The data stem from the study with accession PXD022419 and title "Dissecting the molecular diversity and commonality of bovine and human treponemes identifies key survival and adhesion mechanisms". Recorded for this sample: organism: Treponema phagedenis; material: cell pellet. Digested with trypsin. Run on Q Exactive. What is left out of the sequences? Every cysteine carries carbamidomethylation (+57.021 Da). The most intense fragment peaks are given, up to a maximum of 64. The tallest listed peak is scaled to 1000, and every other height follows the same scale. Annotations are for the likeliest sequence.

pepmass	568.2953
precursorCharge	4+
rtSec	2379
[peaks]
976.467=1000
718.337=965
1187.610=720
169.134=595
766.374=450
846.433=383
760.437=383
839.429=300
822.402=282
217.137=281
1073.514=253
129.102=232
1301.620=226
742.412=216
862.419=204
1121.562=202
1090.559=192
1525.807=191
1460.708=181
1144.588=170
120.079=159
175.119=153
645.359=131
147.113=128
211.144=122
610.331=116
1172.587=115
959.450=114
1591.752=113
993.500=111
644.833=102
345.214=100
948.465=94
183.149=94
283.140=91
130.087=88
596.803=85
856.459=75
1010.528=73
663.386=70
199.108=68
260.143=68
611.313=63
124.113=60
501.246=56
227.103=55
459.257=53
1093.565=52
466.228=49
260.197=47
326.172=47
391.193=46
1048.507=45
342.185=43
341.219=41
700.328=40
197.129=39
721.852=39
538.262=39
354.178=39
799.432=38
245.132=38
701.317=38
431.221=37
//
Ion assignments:
129.102  y1-H2O+
130.087  y1-NH3+
147.113  y1+
326.172  internal PVE
345.214  y3+
459.257  y4+
610.331  b6+
645.359  y6+
742.412  y7+
799.432  y8+
822.402  y16-NH3++
839.429  y9-NH3+
856.459  y9+
862.419  b8+
948.465  a9+
976.467  b9+
1073.514  b10+
1144.588  a11+
1172.587  b11+
1301.620  b12+
Potential peptides: {"DRGPALHDNPVELGGPSVNPTK": "near certain, 99%"}
PTMs: none | Theoretical neutral mass: 2269.1451 Da | Error: +3.1 ppm | Explained intensity: 36% | Precursor neutral mass: 2269.152 Da | Stretches of unproven order: D1-L6, H7-D8, S17-V18, P20-T21
Apparently also in the isolation window: LMGDTPLMKPTETDR, charge 3, m/z 568.95; its peaks: y1+ 175.119, b2+ 245.132, y3+ 391.193, y6+ 718.337, y7+ 846.433, y9+ 1090.559, y10+ 1187.610, y13+ 1460.708, y14+ 1591.752